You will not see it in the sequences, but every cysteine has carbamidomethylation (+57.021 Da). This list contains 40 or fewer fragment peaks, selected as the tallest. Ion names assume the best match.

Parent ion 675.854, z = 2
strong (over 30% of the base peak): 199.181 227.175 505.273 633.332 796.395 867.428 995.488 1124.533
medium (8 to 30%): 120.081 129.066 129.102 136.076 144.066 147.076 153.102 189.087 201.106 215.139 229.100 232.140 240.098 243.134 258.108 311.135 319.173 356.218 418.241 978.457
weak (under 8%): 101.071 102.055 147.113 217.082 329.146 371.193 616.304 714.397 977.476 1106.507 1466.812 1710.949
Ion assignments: 232.14 [y2], 319.17 [y3], 418.24 [y4], 505.27 [y5], 633.33 [y6], 796.40 [y7], 867.43 [y8], 995.49 [y9], 1124.53 [y10], 227.18 [b2], 356.22 [b3], 616.30 [y6-NH3], 977.48 [y9-H2O], 978.46 [y9-NH3], 199.18 [a2], 215.14 [int LE-CO], 240.10 [int EQ-H2O], 243.13 [int LE], 258.11 [int EQ], 311.14 [int EQA-H2O], 329.15 [int EQA], 371.19 [int LEQ], 101.07 [immonium Q], 102.06 [immonium E], 136.08 [immonium Y]
Interpretation: LLEQAYQSVSGR
Est. probability: 99%
Monoisotopic mass: 1349.6939 Da
Intensity explained: 84%
Source protein: ATP phosphoribosyltransferase (hisG, A0A060HMB2)
Taxon: Nitrososphaera viennensis
Precursor neutral mass: 1349.693 Da

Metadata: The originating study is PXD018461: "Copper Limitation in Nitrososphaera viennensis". The sample originates from Nitrososphaera viennensis EN76. The sample: strain: EN76; material: cells; treatment: copper limitation (TETA chelator); time: 13 days; extract: TRIzol protein extract. Enzymatic digestion was performed using trypsin. Instrument for these spectra: Q Exactive Plus. The software merged each recognised isotope cluster into one peak at charge 1.